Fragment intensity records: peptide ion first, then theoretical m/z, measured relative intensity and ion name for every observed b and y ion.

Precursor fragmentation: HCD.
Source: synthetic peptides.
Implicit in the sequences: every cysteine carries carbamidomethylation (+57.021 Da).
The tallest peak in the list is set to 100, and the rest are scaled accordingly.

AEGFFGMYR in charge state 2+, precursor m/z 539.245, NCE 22
175.119 3 y1
201.087 61 b2
258.108 18 b3
337.160 3 y5^2
338.182 6 y2
405.177 15 b4
410.694 2 y6^2
439.205 4 y7^2
469.223 4 y3
503.726 6 y8^2
526.244 44 y4
552.245 8 b5
609.267 1 b6
673.313 70 y5
740.307 1 b7
820.381 12 y6
877.403 100 y7
903.371 1 b8
1006.445 2 y8

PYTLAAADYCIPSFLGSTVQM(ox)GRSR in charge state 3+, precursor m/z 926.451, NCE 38
175.119 23 y1
261.123 99 b2
262.151 9 y2
362.171 100 b3
425.222 2 y7^2
475.255 17 b4
475.274 17 y4
546.292 13 b5
617.329 6 b6
769.891 9 y14^2
826.433 4 y15^2
849.436 4 y7
906.448 3 y16^2
950.484 2 y8
987.980 10 y17^2
1081.012 5 y19^2
1116.530 3 y20^2

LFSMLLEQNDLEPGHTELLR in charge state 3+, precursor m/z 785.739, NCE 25
175.119 17 y1
261.160 53 b2
288.203 10 y2
348.192 34 b3
384.722 3 y6^2
461.759 51 y8^2
479.232 16 b4
526.280 5 y9^2
530.330 4 y4
582.822 5 y10^2
592.316 24 b5
631.377 6 y5
697.357 21 y12^2
705.400 15 b6
761.386 47 y13^2
768.436 4 y6
825.908 91 y14^2
834.443 8 b7
882.450 100 y15^2
922.510 56 y8
938.992 47 y16^2
1004.512 24 y17^2
1048.028 75 y18^2
1051.553 9 y9
1121.562 13 y19^2
1164.637 5 y10

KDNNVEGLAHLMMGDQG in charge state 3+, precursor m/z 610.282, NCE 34
204.098 11 y2
244.129 5 b2
286.145 2 b5^2
319.125 1 y3
350.667 1 b6^2
358.172 3 b3
435.719 1 b8^2
471.238 1 b9^2
472.215 14 b4
507.187 1 y5
539.767 100 b10^2
565.260 1 y11^2
571.283 12 b5
596.309 72 b11^2
661.830 36 b12^2
700.326 4 b6
727.350 9 b13^2
755.861 9 b14^2
757.348 6 b7
813.374 22 b15^2
870.432 4 b8
941.469 19 b9
1078.528 5 b10
1191.612 2 b11

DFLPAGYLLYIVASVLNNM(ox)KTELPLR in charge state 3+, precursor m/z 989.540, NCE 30
175.119 18 y1
263.103 100 b2
376.187 10 b3
385.256 27 y3
498.340 16 y4
627.382 4 y5
672.869 4 y11^2
728.430 20 y6
765.919 4 y13^2
801.438 20 y14^2
850.972 12 y15^2
856.525 5 y7
877.445 5 b8
907.514 13 y16^2
989.046 70 y17^2
1045.588 19 y18^2
1102.130 11 y19^2
1117.603 5 y9
1183.661 6 y20^2
1212.172 10 y21^2
1231.646 13 y10
1247.691 5 y22^2
1296.217 31 y23^2
1344.730 20 y11
1530.831 8 y13
1601.868 8 y14
1700.936 5 y15

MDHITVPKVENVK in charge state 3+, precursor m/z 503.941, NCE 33
147.113 26 y1
246.181 8 y2
247.075 7 b2
294.671 2 y5^2
299.636 3 b5^2
349.171 1 b6^2
358.719 5 y6^2
360.224 14 y3
384.134 47 b3
397.697 1 b7^2
407.245 100 y7^2
456.779 6 y8^2
461.744 1 b8^2
489.267 27 y4
497.218 18 b4
507.303 7 y9^2
511.279 2 b9^2
563.845 16 y10^2
575.800 2 b10^2
588.335 70 y5
598.265 26 b5
632.375 16 y11^2
682.356 1 b12^2
689.888 14 y12^2
697.334 17 b6
716.430 22 y6
794.387 2 b7
813.483 47 y7
912.551 4 y8
922.482 1 b8
1013.599 12 y9
1021.550 1 b9
1126.683 4 y10
1150.593 1 b10

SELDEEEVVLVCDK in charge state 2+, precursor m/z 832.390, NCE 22
147.113 5 y1
217.082 57 b2
262.140 15 y2
330.166 24 b3
422.170 88 y3
445.193 18 b4
521.239 63 y4
574.235 15 b5
634.323 79 y5
703.278 11 b6
724.353 36 y12^2
733.391 100 y6
931.389 30 b8
961.502 48 y8
1030.458 36 b9
1090.545 45 y9
1143.542 36 b10
1219.588 28 y10
1242.610 20 b11
1334.614 58 y11
1447.698 23 y12